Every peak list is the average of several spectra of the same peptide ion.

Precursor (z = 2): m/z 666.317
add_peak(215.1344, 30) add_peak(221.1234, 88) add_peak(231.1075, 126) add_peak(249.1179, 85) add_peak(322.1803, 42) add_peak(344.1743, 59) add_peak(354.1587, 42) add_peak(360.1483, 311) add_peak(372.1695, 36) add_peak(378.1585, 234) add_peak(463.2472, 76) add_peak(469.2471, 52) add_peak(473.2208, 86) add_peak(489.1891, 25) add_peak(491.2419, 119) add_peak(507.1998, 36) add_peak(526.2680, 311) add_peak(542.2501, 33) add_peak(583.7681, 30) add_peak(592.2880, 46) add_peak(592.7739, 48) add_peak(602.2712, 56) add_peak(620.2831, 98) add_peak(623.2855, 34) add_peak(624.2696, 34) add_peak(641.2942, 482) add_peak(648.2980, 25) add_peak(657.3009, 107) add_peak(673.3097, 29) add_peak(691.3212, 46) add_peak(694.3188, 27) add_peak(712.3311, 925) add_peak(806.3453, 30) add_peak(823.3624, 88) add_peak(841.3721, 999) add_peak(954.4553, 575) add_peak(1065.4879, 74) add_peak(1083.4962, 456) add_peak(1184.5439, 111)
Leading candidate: FTELEAN[Deamidated]GFFR
Estimated probability: 99%
PTMs: deamidation on N7
Calculated monoisotopic mass: 1330.6194 Da
Residues the ladder does not order: F10-R11
Peak labels:
a2: 221.1234
b2-H2O: 231.1075
b2: 249.1179
y2: 322.1803
int TEL: 344.1743
int ELE-H2O: 354.1587
b3-H2O: 360.1483
int ELE: 372.1695
b3: 378.1585
a4: 463.2472
y3: 469.2471
int TELE: 473.2208
b4: 491.2419
y4: 526.2680
y9 2+: 542.2501
y10-H2O 2+: 583.7681
a5: 592.2880
y10 2+: 592.7739
b5-H2O: 602.2712
b5: 620.2831
y5-NH3: 624.2696
y5: 641.2942
precursor-H2O 2+: 657.3009
b6-H2O: 673.3097
b6: 691.3212
y6: 712.3311
b7: 806.3453
y7-H2O: 823.3624
y7: 841.3721
y8: 954.4553
y9-H2O: 1065.4879
y9: 1083.4962
y10: 1184.5439

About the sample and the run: The sample analysed here came from Zea mays. MS2 fragmentation method: CID.